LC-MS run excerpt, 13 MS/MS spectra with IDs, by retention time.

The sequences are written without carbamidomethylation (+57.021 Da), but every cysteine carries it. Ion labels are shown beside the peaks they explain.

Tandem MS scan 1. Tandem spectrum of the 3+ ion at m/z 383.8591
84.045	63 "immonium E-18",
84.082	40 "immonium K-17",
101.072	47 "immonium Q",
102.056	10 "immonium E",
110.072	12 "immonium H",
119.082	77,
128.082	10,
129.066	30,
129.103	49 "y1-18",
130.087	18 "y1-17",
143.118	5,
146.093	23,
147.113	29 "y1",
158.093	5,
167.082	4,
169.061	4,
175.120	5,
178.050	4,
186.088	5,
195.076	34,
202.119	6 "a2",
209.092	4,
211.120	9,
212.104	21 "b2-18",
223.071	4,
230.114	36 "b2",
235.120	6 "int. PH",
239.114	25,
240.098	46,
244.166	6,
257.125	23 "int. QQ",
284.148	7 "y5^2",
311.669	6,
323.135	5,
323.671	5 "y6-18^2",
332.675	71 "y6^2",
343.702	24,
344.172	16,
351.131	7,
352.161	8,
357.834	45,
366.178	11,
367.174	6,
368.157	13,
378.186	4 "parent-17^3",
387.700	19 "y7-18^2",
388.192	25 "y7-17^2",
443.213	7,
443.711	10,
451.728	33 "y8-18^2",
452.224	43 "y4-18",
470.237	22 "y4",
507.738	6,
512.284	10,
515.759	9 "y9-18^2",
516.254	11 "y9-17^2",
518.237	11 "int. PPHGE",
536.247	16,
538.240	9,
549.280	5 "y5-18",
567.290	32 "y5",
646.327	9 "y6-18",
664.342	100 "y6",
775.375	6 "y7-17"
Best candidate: TQQQPPHGEK - almost certain
Modified residues: none
Protein's organism: Mus musculus
Precursor neutral mass: 1148.555 Da

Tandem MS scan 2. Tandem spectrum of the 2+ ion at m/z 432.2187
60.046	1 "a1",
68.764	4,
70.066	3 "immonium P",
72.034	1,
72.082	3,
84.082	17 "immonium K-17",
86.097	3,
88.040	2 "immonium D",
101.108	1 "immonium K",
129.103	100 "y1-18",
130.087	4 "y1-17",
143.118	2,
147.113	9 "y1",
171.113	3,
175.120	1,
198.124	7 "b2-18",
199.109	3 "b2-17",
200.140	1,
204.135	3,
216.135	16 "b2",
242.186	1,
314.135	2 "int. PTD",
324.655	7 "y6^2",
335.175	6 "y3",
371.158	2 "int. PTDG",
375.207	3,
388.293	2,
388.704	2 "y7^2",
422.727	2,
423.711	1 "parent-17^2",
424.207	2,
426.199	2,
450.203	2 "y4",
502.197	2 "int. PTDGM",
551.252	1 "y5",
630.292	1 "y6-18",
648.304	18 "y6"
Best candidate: SKPTDGMK - almost certain
Modified residues: none
Protein's organism: Mus musculus
Precursor neutral mass: 862.423 Da

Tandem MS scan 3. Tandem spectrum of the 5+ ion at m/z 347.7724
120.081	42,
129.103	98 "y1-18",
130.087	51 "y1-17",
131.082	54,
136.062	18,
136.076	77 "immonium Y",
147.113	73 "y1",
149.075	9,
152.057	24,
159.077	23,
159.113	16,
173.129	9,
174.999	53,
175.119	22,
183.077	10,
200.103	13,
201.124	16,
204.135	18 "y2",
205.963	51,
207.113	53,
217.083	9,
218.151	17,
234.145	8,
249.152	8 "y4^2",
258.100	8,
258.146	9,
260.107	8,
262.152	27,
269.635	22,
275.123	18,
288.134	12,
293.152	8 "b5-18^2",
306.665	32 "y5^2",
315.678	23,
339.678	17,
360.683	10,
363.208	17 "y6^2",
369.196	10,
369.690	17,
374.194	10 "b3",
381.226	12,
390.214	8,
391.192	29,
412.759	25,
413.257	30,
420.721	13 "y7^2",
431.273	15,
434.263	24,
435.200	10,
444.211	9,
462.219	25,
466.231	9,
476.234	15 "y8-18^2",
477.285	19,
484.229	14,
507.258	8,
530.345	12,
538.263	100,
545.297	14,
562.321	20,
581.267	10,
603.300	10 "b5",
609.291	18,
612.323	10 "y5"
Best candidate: VHHQTYEDIDRHGK - almost certain
Modified residues: none
Protein's organism: Mus musculus
Precursor neutral mass: 1733.826 Da

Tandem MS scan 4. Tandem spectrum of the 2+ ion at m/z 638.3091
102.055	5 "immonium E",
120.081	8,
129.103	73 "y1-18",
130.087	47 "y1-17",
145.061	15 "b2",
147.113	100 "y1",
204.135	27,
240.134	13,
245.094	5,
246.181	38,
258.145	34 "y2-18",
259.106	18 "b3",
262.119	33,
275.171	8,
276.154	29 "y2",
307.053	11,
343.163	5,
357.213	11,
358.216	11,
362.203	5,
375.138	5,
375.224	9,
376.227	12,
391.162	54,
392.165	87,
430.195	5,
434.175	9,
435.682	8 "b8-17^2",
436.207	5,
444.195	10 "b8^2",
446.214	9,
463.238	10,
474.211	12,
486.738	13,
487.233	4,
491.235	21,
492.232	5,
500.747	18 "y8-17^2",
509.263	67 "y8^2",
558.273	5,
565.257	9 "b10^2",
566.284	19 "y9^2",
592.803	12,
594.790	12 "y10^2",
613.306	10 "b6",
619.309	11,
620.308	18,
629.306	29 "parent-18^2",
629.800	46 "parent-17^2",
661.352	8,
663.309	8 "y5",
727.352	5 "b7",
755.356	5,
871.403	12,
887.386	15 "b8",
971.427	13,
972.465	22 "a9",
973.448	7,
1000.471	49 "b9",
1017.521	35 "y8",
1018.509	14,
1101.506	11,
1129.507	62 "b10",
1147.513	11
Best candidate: SGNPTRNCLEK - almost certain
Modified residues: only the fixed ones
Protein's organism: Mus musculus
Precursor neutral mass: 1274.604 Da

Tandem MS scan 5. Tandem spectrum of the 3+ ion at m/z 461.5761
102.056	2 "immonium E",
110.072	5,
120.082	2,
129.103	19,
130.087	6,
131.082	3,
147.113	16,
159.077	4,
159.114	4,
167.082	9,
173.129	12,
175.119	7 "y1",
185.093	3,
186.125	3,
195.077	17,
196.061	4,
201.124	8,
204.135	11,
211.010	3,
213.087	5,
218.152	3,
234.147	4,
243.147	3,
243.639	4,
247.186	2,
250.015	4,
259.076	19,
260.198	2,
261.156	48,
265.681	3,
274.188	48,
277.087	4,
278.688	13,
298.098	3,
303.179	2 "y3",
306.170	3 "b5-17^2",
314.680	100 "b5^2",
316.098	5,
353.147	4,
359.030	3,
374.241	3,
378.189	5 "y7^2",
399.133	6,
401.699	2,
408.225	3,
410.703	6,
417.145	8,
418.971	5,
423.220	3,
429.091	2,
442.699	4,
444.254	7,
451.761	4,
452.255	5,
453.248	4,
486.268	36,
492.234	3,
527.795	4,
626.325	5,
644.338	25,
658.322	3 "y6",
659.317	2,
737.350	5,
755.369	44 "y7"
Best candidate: RRLSDPPEEAGR - highly likely
Modified residues: none
Protein's organism: Mus musculus
Precursor neutral mass: 1381.706 Da

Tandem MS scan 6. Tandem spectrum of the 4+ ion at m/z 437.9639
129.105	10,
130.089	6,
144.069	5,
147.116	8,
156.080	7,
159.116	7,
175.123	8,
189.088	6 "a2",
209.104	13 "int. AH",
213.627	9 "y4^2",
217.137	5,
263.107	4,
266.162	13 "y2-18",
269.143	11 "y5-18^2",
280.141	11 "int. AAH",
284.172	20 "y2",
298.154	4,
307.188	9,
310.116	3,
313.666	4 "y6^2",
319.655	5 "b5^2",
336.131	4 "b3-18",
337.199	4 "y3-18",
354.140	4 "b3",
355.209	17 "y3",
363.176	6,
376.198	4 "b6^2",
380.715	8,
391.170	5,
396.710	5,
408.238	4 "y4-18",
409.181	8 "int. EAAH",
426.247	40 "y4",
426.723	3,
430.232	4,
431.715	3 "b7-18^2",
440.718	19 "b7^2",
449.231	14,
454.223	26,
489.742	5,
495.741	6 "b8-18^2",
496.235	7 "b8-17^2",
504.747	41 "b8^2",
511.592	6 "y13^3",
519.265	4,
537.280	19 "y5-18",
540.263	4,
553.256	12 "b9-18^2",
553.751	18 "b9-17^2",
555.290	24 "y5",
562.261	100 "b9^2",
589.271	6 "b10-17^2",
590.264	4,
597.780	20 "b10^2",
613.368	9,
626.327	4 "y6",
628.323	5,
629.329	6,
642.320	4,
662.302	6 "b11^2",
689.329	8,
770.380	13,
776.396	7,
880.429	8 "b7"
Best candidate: DTHQRLEQDAEAAHK - almost certain
Modified residues: none
Protein's organism: Mus musculus
Precursor neutral mass: 1747.826 Da

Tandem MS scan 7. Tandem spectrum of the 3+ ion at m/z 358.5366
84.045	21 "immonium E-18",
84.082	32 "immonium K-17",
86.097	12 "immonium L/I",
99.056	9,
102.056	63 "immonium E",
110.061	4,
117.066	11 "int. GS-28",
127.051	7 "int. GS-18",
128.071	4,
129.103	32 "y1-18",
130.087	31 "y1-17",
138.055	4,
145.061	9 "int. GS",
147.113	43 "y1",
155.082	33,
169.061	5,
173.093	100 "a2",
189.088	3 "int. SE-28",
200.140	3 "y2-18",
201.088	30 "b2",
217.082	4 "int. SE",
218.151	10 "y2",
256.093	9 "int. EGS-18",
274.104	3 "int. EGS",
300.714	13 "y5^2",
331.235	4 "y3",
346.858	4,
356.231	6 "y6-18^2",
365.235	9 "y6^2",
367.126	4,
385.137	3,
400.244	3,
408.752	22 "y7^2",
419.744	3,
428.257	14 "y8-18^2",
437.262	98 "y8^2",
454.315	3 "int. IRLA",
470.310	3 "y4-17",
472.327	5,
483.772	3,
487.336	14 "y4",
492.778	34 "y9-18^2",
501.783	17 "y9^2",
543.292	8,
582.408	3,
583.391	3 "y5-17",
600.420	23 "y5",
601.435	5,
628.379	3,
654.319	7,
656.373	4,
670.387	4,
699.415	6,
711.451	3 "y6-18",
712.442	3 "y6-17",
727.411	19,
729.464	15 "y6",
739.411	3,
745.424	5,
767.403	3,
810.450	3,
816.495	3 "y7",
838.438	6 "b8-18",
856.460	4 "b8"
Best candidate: AEGSEIRLAK - almost certain
Modified residues: none
Protein's organism: Mus musculus
Precursor neutral mass: 1072.588 Da

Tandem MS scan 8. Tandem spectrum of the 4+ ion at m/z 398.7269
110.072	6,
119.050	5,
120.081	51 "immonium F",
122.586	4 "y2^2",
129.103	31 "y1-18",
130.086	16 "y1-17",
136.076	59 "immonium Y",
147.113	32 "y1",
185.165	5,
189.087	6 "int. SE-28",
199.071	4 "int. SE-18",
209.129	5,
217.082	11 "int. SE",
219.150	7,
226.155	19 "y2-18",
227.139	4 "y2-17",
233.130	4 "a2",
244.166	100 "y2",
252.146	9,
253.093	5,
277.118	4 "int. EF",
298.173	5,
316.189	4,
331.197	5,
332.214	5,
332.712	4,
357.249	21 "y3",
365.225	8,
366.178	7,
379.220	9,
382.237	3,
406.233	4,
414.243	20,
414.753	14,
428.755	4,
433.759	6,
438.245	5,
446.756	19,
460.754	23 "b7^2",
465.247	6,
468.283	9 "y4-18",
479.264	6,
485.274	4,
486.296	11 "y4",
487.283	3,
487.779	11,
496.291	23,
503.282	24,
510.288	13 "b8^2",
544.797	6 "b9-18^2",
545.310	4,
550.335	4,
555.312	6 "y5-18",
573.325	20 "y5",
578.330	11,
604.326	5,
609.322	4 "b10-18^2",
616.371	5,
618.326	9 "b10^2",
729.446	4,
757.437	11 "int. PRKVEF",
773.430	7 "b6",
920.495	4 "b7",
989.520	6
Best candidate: YPRKVEFVSELPK - almost certain
Modified residues: none
Protein's organism: Mus musculus
Precursor neutral mass: 1590.878 Da
Further peaks fit a co-eluting peptide: VLDHLIPGTTK (3+), giving b4 = 465.25, y5 = 503.28, b5 = 578.33, y6 = 616.37

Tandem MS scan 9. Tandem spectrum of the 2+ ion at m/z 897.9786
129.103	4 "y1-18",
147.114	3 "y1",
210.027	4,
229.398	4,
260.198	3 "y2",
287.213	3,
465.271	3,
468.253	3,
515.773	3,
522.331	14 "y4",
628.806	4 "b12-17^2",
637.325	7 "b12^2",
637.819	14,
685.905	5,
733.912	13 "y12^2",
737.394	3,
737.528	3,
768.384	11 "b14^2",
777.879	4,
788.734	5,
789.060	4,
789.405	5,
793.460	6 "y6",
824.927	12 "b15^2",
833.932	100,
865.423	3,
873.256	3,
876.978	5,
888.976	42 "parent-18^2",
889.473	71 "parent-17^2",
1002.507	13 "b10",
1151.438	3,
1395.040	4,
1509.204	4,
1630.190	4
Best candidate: AGAEGFVRVDRDYVLK - highly likely
Modified residues: none
Protein's organism: Mus musculus
Precursor neutral mass: 1793.943 Da

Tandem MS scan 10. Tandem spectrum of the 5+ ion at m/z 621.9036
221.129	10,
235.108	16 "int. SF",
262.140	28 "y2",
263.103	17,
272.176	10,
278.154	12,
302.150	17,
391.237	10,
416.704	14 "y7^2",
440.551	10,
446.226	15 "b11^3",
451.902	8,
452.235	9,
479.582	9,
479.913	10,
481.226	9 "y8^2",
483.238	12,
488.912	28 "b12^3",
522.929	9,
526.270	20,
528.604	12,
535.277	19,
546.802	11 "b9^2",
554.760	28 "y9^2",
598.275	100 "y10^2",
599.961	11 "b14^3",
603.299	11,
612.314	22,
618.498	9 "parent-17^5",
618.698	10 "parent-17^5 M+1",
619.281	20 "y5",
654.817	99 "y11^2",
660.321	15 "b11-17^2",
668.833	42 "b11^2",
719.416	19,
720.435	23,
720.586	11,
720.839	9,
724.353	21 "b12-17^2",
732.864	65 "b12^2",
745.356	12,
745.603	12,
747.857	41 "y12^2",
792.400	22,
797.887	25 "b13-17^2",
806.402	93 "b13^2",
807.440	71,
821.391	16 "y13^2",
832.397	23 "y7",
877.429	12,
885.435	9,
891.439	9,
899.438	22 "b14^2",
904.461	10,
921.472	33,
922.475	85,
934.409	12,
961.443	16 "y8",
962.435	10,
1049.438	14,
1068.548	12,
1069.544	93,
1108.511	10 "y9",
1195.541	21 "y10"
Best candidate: KVSQREQVHEDQFWLSFEGRPMEDK - highly likely
Modified residues: none
Protein's organism: Mus musculus
Precursor neutral mass: 3104.482 Da
Further peaks fit a co-eluting peptide: ATFDSGTGLLMK (2+), giving y2 = 278.15, y3 = 391.24, y7 = 719.42, y9 = 921.47, y10 = 1068.55

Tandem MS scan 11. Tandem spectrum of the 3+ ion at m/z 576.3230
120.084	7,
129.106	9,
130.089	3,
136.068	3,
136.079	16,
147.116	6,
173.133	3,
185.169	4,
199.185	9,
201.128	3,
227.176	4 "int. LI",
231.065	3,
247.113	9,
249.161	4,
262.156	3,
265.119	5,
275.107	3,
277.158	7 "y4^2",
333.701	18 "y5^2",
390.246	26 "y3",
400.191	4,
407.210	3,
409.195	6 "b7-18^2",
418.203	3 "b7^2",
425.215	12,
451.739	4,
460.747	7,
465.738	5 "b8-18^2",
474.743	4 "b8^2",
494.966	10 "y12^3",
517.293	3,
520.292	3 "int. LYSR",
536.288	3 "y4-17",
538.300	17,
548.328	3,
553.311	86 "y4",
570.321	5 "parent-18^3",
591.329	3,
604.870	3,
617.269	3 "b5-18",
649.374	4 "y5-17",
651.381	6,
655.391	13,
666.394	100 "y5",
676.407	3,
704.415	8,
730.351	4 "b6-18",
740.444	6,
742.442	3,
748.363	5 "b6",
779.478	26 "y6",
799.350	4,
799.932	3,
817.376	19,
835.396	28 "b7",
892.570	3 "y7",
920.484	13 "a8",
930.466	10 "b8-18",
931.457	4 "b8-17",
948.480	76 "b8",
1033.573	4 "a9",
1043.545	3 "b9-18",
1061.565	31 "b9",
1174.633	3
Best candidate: EDFRSLSLILYSRK - highly likely
Modified residues: none
Protein's organism: Mus musculus
Precursor neutral mass: 1725.947 Da

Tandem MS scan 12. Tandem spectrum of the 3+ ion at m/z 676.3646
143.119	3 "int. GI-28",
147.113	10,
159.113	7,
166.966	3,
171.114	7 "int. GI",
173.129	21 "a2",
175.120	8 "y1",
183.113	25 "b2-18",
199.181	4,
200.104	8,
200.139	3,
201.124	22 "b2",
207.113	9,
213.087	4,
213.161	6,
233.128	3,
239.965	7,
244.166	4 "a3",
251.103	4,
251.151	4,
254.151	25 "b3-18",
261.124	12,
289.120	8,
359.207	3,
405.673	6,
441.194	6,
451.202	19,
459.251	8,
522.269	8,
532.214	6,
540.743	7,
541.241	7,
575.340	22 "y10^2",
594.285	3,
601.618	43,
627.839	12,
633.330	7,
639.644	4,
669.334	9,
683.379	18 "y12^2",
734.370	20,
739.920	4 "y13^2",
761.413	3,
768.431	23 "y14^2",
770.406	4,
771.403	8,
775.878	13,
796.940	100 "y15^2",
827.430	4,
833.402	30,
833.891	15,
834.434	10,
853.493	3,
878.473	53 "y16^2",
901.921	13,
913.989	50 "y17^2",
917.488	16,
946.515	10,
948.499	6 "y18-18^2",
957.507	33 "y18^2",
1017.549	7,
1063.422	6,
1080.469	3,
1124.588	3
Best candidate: LSAYGGITDIIIGMPHRGR - almost certain
Modified residues: none
Protein's organism: Mus musculus
Precursor neutral mass: 2026.072 Da

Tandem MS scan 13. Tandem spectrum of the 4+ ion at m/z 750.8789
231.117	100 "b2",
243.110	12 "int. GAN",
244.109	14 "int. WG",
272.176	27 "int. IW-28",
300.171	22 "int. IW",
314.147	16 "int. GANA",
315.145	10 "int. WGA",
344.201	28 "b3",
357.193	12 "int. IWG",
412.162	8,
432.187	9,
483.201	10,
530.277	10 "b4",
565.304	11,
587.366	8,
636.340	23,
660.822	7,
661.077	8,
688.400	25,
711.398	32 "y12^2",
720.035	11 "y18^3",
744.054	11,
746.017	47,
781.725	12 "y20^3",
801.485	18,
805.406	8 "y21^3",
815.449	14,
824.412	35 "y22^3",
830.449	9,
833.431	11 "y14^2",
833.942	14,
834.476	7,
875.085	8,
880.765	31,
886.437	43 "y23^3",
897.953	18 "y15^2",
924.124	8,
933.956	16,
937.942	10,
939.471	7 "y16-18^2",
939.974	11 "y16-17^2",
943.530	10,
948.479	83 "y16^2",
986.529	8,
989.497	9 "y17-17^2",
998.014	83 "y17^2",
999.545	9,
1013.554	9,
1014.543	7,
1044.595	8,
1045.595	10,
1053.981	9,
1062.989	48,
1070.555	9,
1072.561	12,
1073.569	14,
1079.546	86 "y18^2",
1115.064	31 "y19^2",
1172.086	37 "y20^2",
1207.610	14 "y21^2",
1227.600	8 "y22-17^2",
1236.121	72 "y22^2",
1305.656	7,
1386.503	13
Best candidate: MVIWGANAYVTEEDSRIYQGIRDVSK - highly likely
Modified residues: none
Protein's organism: Mus musculus
Precursor neutral mass: 2999.486 Da

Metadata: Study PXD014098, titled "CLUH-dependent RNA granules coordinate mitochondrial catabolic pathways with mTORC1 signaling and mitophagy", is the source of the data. The biological material was derived from Mus musculus. Digestion protease: trypsin. Fragmentation: HCD; instrument: Q Exactive.